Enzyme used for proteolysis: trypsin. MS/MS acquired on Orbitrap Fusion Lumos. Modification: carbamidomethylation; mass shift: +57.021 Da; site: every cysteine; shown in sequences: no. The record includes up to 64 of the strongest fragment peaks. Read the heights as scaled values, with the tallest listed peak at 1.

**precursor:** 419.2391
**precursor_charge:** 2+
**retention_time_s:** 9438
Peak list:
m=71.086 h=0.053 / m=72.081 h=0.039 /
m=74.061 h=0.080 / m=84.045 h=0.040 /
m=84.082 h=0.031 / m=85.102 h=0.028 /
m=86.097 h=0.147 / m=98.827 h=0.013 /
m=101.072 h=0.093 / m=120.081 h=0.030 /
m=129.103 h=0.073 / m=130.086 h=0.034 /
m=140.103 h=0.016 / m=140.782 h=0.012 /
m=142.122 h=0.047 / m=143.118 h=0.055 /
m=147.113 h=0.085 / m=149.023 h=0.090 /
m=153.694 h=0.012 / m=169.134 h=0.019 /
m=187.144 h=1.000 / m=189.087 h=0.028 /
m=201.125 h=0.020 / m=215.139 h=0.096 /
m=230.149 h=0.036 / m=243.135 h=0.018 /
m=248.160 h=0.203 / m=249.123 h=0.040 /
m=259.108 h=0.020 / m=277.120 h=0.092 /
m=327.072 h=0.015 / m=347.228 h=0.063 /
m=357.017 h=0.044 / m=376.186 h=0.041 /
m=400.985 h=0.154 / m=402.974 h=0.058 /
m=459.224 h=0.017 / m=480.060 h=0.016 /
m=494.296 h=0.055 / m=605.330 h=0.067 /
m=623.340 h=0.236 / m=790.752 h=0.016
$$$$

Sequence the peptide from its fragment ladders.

Precursor m/z 419.2391, charge 2+, neutral mass 836.464 Da.

y series, C-terminal end first, starting from the mass of water plus a proton (19.018):
y1 147.113: +128.095 = K
y2 248.160: +101.047 = T
y3 347.228: +99.068 = V
y4 494.296: +147.068 = F
y5 623.340: +129.044 = E
Intact peptide (MH+) less the final y ion: 214.13 = a mass that would fit L/I + T

So far the sequence reads <214.13>EFVTK, with masses in place of the unread parts.

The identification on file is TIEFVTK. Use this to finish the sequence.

- TI: calculated 214.132, observed 214.13
The whole peptide comes to 836.464 Da, against 836.464 measured.

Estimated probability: 99%
Marked peaks: 147.113: y(1) +K; 248.160: y(2) +T; 347.228: y(3) +V; 494.296: y(4) +F; 623.340: y(5) +E; 215.139: b(2) +TI; 129.103: y(1)-H2O; 130.086: y(1)-NH3; 230.149: y(2)-H2O; 605.330: y(5)-H2O; 74.061: a(1); 187.144: a(2); 201.125: internal VT; 243.135: internal IE; 249.123: internal EF-CO; 259.108: internal EF-H2O; 277.120: internal EF; 376.186: internal EFV; 72.081: Imm-V; 84.045: Imm-E-H2O; 84.082: Imm-K-NH3; 86.097: Imm-L/I; 120.081: Imm-F